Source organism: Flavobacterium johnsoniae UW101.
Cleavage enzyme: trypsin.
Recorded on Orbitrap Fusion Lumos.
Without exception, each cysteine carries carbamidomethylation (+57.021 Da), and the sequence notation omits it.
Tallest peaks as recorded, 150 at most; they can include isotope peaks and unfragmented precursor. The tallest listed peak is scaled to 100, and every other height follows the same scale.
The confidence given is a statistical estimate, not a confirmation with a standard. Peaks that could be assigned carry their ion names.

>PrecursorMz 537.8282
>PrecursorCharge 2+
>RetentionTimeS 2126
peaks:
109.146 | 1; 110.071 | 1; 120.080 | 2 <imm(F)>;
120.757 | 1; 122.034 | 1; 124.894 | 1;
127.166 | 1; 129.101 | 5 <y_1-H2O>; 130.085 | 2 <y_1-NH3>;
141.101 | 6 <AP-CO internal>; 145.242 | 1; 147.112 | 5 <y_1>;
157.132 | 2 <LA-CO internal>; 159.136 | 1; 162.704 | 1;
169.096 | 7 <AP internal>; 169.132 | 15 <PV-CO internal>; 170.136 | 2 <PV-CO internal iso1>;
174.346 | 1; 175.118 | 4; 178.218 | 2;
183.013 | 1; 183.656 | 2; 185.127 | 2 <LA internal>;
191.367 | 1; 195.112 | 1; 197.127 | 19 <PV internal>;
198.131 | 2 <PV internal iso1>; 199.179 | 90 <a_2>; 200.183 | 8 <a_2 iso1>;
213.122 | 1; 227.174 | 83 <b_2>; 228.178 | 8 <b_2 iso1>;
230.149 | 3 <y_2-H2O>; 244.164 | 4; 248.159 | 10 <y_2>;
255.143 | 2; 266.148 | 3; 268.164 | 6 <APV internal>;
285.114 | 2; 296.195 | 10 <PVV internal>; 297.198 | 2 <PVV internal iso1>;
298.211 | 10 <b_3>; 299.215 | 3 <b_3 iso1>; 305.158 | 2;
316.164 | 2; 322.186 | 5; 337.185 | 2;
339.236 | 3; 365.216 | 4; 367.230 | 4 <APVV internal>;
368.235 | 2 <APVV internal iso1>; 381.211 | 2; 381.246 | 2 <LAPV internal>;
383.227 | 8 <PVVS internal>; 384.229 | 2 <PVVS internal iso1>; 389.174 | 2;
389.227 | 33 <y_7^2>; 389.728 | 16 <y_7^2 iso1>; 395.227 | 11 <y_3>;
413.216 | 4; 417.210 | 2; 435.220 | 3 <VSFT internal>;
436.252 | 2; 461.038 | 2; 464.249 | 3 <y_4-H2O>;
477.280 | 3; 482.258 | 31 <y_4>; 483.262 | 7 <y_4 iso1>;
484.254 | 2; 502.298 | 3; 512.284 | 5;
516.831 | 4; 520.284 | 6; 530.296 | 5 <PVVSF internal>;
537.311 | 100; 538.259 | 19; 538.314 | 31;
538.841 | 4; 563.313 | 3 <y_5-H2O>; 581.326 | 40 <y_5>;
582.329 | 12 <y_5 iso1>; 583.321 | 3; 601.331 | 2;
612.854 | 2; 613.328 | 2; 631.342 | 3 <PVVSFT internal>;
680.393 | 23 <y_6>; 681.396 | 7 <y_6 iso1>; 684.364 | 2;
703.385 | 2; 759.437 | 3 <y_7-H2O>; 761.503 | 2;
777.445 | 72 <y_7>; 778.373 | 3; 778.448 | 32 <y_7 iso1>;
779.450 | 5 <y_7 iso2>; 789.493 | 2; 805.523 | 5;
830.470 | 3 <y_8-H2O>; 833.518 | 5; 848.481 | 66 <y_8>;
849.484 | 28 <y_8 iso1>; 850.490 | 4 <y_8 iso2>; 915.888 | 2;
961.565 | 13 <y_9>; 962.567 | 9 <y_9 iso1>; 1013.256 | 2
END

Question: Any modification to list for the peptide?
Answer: No reportable modification.

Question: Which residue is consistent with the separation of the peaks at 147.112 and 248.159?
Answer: Between the peaks lies a gap of 101.047, matching threonine (T), for which the residue mass is 101.048.

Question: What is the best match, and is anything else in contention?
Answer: ILAPVVSFTK, very high, 99%

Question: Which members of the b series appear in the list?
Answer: b2 and b3.